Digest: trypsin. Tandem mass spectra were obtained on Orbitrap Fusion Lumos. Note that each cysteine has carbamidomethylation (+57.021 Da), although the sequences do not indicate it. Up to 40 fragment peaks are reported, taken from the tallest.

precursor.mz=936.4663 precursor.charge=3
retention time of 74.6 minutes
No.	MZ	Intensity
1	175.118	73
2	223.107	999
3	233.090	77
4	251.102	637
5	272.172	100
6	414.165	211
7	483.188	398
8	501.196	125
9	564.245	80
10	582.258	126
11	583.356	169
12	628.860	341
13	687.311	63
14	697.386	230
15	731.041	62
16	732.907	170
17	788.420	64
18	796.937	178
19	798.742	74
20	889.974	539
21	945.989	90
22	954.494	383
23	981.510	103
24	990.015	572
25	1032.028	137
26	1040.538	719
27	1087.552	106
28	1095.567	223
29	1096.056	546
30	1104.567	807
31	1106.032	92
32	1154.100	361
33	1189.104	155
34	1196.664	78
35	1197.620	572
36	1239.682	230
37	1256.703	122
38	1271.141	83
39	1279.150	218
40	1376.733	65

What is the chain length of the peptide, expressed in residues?
Number of residues: 24.

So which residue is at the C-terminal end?
R, arginine.

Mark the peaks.
- 175.12: y1 +R
- 272.17: y2 +P
- 583.36: y5 +PTL
- 1256.70: y11
- 628.86: y11++
- 697.39: y12++ +H
- 732.91: y13++ +A
- 796.94: y14++ +Q
- 889.97: y15++ +W
- 954.49: y16++ +E
- 990.02: y17++ +A
- 1040.54: y18++ +T
- 1104.57: y19++ +Q
- 1154.10: y20++ +V
- 1197.62: y21++ +S
- 798.74: y21+++
- 1279.15: y22++ +Y
- 251.10: b2 +SY
- 414.17: b3 +Y
- 501.20: b4 +S
- 1239.68: y11-NH3
- 1376.73: y12-NH3
- 788.42: y14-NH3++
- 945.99: y16-NH3++
- 981.51: y17-NH3++
- 1032.03: y18-NH3++
- 1095.57: y19-H2O++
- 1096.06: y19-NH3++
- 1189.10: y21-NH3++
- 233.09: b2-H2O
- 483.19: b4-H2O
- 582.26: b5-H2O
- 223.11: a2

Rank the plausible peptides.
SYYSVQTAEWQAHPLYGSRPTLPR, 99%